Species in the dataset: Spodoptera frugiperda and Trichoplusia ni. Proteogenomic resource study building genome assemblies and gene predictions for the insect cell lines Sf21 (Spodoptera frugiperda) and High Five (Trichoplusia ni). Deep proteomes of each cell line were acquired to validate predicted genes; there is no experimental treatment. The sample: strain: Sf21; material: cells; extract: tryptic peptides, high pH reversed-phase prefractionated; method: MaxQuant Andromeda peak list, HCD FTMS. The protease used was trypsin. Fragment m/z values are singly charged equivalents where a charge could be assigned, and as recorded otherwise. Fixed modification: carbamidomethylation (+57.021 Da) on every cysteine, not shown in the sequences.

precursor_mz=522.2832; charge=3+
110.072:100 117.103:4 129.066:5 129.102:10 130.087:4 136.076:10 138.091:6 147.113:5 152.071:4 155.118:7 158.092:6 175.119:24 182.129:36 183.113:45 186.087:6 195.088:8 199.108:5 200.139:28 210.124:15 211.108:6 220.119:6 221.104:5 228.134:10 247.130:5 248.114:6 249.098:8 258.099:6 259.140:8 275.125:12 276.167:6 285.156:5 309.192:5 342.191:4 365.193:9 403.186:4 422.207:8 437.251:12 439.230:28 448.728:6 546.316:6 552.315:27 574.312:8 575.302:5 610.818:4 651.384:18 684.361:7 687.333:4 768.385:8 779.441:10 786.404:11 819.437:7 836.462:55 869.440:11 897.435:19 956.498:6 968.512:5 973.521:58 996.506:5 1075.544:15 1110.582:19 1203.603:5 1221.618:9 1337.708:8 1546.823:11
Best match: QVVQHHGQVIYTR, very high, 99%
Monoisotopic mass: 1563.8270 Da | Share of listed intensity explained: 72% | Cleavages seen: 10 of 12 | Order not fixed by the main ion series: Q1-V2, V3-Q4
Assigned peaks:
110.07 imm. H
973.52 y8
836.46 y7
200.14 a2
439.23 y3
552.32 y4
175.12 y1
897.44 b8-NH3
1110.58 y9
651.38 y5
210.12 b2-H2O
437.25 b4-H2O
275.13 int HH
786.40 b7
779.44 y6
136.08 imm. Y
228.13 b2
365.19 b6²⁺
1221.62 y10-NH3
259.14 y2-NH3
422.21 y3-NH3
768.39 b7-H2O
574.31 b5-H2O
1337.71 y11
195.09 int HG
819.44 y7-NH3
186.09 int GQ
276.17 y2
158.09 y1-NH3
448.73 b8-H2O²⁺
211.11 b2-NH3
220.12 y3²⁺
956.50 y8-NH3
285.16 int GQV
309.19 b3-H2O
996.51 b9-NH3
247.13 int HH-CO
610.82 y10-H2O²⁺
403.19 int QHH